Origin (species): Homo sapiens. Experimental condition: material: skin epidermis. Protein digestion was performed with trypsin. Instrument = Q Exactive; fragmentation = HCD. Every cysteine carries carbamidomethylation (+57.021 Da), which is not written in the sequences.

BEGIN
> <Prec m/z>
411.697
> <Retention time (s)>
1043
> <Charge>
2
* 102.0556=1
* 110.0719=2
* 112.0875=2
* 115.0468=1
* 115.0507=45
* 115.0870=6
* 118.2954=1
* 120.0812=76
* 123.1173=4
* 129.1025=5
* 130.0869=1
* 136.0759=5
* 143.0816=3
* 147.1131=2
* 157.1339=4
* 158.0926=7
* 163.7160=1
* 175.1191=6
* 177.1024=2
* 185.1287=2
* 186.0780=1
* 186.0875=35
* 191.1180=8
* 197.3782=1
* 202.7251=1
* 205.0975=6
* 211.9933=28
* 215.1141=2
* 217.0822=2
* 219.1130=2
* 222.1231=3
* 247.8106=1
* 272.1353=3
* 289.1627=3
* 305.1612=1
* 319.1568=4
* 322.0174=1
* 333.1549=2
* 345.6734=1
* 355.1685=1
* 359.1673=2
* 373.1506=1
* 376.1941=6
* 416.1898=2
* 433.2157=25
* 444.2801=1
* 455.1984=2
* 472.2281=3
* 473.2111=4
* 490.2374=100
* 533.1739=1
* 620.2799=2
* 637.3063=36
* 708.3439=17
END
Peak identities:
175.1191 y1
289.1627 y3
376.1941 y4
433.2157 y5
490.2374 y6
637.3063 y7
319.1568 y7²⁺
708.3439 y8
115.0507 b1
186.0875 b2
333.1549 b3
215.1141 y2-NH3
272.1353 y3-NH3
359.1673 y4-NH3
416.1898 y5-NH3
472.2281 y6-H2O
473.2111 y6-NH3
620.2799 y7-NH3
345.6734 y8-H2O²⁺
158.0926 a2
305.1612 a3
177.1024 internal FG-CO
191.1180 internal AF-CO
205.0975 internal FG
219.1130 internal AF
112.0875 immonium R-NH3
120.0812 immonium F
Likeliest peptide: (carb)-AAFGGSGGR
Est. probability: 0.90
Mods: carbamylation on the N-terminus
Molecular formula: C33H51N13O12
Organism: Homo sapiens
Observed mass: 821.379 Da
Residues whose order the peaks leave open: none